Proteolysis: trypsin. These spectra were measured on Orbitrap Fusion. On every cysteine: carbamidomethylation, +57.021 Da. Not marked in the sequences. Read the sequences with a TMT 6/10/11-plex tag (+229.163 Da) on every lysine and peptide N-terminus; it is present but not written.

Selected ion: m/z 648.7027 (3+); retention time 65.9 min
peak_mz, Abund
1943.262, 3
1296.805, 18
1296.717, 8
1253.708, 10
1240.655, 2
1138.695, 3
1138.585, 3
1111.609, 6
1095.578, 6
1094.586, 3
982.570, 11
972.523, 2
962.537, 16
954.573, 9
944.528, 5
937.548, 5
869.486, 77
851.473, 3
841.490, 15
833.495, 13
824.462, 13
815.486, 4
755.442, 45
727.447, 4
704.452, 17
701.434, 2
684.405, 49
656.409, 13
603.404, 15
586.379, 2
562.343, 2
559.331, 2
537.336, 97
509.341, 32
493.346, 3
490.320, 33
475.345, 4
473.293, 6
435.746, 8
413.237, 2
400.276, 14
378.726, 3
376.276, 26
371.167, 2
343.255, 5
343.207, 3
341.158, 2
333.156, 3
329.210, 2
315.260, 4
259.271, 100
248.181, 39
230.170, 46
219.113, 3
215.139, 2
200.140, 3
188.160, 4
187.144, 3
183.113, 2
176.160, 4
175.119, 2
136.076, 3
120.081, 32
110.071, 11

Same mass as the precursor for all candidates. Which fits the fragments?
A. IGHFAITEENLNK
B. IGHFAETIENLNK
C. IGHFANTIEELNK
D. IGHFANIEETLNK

D, IGHFANIEETLNK.

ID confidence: near certain
Interpreted peaks: 110.07 (immonium H) | 120.08 (immonium F) | 187.14 (TL-28 internal) | 215.14 (TL internal) | 219.11 (FA internal) | 230.17 (intact tag) | 315.26 (a1) | 333.16 (FAN internal) | 343.26 (b1) | 376.28 (y1) | 400.28 (b2) | 473.29 (y2-17) | 490.32 (y2) | 509.34 (a3) | 537.34 (b3) | 586.38 (y3-17) | 603.40 (y3) | 656.41 (a4) | 684.41 (b4) | 704.45 (y4) | 727.45 (a5) | 755.44 (b5) | 815.49 (y5-18) | 833.50 (y5) | 841.49 (a6) | 851.47 (b6-18) | 869.49 (b6) | 944.53 (y6-18) | 954.57 (a7) | 962.54 (y6) | 982.57 (b7) | 1094.59 (b8-17) | 1111.61 (b8) | 1240.66 (b9)